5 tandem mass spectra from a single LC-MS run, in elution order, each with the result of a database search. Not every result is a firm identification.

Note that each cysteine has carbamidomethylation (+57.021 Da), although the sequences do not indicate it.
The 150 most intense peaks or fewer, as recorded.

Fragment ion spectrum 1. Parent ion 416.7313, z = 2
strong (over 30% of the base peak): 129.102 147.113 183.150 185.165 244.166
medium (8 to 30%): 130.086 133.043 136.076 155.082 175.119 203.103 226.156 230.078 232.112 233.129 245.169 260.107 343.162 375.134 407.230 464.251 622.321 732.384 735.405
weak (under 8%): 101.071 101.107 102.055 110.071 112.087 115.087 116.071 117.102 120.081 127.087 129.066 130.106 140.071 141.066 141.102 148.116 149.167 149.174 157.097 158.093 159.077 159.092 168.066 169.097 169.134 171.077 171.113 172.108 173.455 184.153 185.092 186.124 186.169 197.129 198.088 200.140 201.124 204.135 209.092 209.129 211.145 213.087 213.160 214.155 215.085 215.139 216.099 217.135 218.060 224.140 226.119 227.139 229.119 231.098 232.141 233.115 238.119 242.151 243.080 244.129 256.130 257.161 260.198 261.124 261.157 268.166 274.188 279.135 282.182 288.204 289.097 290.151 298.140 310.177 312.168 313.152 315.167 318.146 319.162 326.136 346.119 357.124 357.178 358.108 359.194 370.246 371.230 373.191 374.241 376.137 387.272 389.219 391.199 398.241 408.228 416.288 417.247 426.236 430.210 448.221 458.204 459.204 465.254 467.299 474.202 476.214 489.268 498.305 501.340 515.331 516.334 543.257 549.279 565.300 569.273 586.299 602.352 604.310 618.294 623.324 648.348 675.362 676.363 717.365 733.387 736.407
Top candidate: VGCQLVR as its M+1 isotope
Probability: 0.90
Calculated mass: 830.4433 Da; Intensity explained: 15%
Identified fragments: 101.071 imm(Q), 112.087 imm(R-NH3), 129.102 a2, 130.106 a2 13C, 133.043 imm(C(cam)), 157.097 b2, 158.093 y1-NH3, 175.119 y1, 257.161 y2-NH3, 274.188 y2, 370.246 y3-NH3, 387.272 y3, 498.305 y4-NH3, 515.331 y4, 516.334 y4 13C, 675.362 y5, 676.363 y5 13C, 732.384 y6, 733.387 y6 13C
Another precursor seems to contribute: IVCVDPK (2+, m/z 415.73): 147.113 y1, 213.160 b2, 244.166 y2, 359.194 y3, 373.191 b3, 618.294 y5, 717.365 y6

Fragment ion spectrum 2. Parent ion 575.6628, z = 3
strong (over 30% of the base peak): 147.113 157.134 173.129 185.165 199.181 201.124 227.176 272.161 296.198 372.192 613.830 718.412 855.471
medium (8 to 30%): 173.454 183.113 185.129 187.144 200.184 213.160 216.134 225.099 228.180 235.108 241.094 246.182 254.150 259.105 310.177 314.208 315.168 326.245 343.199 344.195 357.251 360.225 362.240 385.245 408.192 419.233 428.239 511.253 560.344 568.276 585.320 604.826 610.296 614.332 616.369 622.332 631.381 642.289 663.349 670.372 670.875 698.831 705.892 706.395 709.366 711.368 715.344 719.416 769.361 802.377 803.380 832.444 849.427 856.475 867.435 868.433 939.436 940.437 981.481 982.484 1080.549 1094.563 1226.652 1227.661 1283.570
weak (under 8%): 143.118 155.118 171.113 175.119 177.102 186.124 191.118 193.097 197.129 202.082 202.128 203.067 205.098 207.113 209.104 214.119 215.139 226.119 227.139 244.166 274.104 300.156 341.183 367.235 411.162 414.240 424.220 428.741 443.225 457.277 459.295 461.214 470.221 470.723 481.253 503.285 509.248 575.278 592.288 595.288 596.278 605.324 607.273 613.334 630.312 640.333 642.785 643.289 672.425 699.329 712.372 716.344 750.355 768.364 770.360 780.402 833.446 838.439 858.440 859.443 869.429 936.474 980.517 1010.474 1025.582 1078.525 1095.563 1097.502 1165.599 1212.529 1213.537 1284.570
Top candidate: no reliable match
Part of the spectrum fits: ILVLADSAHSFGSNYK (3+, m/z 574.63): 147.113 y1, 227.176 b2, 310.177 y2, 326.245 b3, 424.220 y3, 511.253 y4, 568.276 y5, 715.344 y6, 802.377 y7, 939.436 y8, 1010.474 y9, 1097.502 y10, 1212.529 y11, 1283.570 y12

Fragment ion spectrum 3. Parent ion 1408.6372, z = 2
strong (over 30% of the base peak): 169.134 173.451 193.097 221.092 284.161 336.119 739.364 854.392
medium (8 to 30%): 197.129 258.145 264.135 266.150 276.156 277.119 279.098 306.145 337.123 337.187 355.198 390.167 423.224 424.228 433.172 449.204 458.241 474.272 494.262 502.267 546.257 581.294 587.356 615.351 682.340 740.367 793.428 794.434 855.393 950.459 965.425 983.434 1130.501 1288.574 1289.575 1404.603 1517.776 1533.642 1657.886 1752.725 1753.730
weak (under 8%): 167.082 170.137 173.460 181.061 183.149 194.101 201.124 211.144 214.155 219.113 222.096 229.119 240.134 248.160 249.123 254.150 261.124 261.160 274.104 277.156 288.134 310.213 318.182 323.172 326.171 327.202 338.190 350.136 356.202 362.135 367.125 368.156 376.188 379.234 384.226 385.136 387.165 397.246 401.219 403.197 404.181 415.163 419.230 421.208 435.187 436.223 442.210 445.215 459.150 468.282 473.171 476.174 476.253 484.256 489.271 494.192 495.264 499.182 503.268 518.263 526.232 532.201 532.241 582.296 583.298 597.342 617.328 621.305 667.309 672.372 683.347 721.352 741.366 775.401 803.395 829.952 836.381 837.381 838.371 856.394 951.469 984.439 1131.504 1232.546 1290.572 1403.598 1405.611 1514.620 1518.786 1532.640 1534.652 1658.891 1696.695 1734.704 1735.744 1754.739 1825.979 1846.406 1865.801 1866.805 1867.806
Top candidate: no confident match

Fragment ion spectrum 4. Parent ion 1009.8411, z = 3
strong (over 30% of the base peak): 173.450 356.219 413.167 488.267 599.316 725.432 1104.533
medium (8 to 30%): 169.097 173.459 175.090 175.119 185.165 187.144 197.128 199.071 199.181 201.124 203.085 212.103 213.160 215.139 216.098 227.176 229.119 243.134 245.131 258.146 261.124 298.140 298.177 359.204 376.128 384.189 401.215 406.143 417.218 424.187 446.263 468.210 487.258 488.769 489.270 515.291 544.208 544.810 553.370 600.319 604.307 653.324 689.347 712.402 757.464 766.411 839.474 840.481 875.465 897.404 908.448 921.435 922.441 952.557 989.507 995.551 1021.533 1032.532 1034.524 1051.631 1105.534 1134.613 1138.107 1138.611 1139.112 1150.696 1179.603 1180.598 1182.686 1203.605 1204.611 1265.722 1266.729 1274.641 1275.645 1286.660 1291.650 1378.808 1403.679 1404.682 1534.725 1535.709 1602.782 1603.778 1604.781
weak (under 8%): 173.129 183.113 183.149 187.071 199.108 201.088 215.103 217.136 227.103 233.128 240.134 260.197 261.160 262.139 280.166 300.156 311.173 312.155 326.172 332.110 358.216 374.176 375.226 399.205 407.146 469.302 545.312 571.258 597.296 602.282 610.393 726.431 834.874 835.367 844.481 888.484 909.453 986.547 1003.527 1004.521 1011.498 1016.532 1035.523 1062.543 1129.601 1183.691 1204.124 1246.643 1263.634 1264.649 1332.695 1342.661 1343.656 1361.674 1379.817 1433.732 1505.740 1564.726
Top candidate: no confident match

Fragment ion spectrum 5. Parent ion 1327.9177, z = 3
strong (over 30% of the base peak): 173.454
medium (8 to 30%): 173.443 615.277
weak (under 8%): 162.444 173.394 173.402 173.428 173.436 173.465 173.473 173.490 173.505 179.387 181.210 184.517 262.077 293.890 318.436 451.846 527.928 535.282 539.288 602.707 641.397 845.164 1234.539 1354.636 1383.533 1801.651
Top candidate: unknown

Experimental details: The sample under study is from Fusobacterium nucleatum subsp. nucleatum ATCC 23726. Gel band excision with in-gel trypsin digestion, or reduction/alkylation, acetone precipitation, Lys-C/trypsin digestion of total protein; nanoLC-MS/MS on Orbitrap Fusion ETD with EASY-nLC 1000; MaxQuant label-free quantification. Sample details: strain: ATCC 23726; material: cells; genome: NZ_CP028109.1. The protease here was trypsin. For these measurements the instrument was Orbitrap Fusion and fragmentation was done by HCD.